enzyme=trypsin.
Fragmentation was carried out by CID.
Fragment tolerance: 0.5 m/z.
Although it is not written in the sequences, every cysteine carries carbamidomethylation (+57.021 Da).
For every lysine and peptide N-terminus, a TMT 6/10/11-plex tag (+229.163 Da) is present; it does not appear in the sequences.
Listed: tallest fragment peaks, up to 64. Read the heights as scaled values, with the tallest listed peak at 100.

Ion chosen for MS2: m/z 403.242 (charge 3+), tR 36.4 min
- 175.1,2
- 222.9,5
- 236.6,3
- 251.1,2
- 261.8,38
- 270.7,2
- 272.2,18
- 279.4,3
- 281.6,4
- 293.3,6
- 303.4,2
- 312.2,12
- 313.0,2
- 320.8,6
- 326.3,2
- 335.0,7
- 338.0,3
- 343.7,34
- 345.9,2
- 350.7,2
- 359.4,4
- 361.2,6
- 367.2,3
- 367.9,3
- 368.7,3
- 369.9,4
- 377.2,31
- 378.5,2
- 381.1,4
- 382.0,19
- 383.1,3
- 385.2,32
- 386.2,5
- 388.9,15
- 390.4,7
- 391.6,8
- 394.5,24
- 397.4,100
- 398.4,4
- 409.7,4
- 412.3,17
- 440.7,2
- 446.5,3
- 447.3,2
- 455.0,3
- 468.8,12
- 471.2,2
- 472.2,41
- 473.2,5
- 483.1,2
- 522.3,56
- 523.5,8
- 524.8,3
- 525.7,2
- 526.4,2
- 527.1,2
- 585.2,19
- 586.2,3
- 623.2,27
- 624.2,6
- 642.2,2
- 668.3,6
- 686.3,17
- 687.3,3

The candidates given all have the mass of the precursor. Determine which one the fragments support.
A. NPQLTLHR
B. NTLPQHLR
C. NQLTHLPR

Best fit: C
The matched b and y ions number 4 for A, 3 for B and 14 for C.

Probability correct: 99%
Ions assigned: 397.4 (parent-H2O^3+); 522.3 (y4); 472.2 (b2); 261.8 (y4^2+); 343.7 (b4^2+); 385.2 (y3); 623.2 (y5); 585.2 (b3); 272.2 (y2); 686.3 (b4); 412.3 (b5^2+); 312.2 (y5^2+); 468.8 (b6^2+); 624.2 (y5 isotope); 473.2 (b2 isotope); 386.2 (y3 isotope); 586.2 (b3 isotope); 687.3 (b4 isotope); 367.2 (y3-H2O); 175.1 (y1)